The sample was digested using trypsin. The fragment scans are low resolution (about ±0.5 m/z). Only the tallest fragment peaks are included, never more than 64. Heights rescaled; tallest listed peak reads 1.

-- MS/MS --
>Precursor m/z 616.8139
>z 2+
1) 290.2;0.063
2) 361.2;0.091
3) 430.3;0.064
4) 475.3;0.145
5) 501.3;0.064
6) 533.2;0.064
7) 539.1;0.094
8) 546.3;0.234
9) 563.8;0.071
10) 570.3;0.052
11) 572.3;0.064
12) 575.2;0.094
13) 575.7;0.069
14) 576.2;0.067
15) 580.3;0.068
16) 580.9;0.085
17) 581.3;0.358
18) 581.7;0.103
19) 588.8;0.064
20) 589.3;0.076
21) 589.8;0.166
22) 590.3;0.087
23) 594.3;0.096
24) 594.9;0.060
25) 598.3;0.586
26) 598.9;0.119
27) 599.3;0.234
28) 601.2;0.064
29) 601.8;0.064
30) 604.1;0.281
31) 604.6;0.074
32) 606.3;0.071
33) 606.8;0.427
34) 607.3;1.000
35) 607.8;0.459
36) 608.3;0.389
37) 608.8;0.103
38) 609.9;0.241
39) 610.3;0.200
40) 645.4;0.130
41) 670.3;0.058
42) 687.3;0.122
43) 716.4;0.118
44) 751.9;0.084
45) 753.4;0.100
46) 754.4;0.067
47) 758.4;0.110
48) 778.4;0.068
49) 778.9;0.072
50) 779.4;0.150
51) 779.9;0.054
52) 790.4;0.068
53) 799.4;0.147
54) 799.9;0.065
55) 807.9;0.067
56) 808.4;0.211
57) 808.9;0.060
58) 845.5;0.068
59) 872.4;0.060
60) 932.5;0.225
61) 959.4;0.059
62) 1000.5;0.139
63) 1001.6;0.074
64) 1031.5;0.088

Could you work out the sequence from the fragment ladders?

The uncharged mass of the precursor at m/z 616.8139 (2+) is 1231.613 Da.

y ions in order from the C-terminus, measured from water plus a proton (19.018):
y ion 361.2: +342.2 = a gap that may be R + W (this step gives no order)
y ion 475.3: +114.1 = N
y ion 546.3: +71.0 = A
y ion 645.4: +99.1 = V
y ion 716.4: +71.0 = A
y ion 845.5: +129.1 = E
y ion 932.5: +87.0 = S
y ion 1031.5: +99.0 = V
Gap from the last y ion to MH+: 201.1 = a gap that may be N + S (this step gives no order)

b ladder from the N-terminus, baseline proton = 1.007:
b ion 687.3: +686.3 = unidentified residues
b ion 758.4: +71.1 = A
b ion 872.4: +114.0 = N
b ion 959.4: +87.0 = S
Gap between the last b ion and the whole peptide (MH+, less water): 255.2 = a gap that may be R + V (this step gives no order)

Partial sequence: <201.1>VSEAVANS<255.2>.

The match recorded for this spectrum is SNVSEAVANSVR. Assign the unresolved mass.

SN weighs 201.075, for the gap of 201.1.
VR weighs 255.170, for the gap of 255.2.
Calculated mass 1231.616 Da; observed 1231.613 Da.

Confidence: 0.99
Identified fragments: 361.2 y3 | 475.3 y4 | 546.3 y5 | 570.3 b6-18 | 607.8 precursor-18^2 | 645.4 y6 | 670.3 b7-17 | 687.3 b7 | 716.4 y7 | 758.4 b8 | 845.5 y8 | 872.4 b9 | 932.5 y9 | 959.4 b10 | 1031.5 y10